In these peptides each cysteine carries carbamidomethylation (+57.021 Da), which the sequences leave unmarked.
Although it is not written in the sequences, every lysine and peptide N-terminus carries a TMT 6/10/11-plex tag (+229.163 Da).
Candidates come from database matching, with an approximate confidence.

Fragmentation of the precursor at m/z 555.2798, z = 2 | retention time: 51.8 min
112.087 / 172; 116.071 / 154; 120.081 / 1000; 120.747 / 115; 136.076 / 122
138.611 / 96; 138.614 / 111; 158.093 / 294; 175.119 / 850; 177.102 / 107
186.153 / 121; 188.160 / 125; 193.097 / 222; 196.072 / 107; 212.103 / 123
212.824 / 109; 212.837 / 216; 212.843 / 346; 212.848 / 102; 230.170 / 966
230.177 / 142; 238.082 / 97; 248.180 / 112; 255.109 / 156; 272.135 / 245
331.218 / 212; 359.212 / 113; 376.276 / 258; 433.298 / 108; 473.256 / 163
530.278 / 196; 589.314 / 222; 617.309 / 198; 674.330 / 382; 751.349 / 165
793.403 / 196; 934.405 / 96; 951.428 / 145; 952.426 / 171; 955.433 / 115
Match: EGGGSGFNR (confidence 99%)
Mods: only the fixed ones; Monoisotopic mass: 1108.5464 Da; Explained intensity: 58%; Backbone bonds with an ion: 6 of 8; Protein: RNA-binding protein Rsf1 (Rsf1, Q24491); Location: 146-154; Species: Drosophila melanogaster; Stretches of unproven order: F7-N8
Fragment annotation: 112.087 (imm. R-NH3), 120.081 (imm. F), 158.093 (y1-NH3), 175.119 (y1), 230.170 (intact tag), 272.135 (y2-NH3), 331.218 (a1), 359.212 (b1), 473.256 (b3), 530.278 (b4), 589.314 (a5), 617.309 (b5), 674.330 (b6), 751.349 (y8)

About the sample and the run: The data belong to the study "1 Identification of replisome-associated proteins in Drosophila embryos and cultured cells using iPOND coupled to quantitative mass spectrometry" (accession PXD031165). The sample is from Drosophila melanogaster. Protease: trypsin. The experiment used HCD for fragmentation.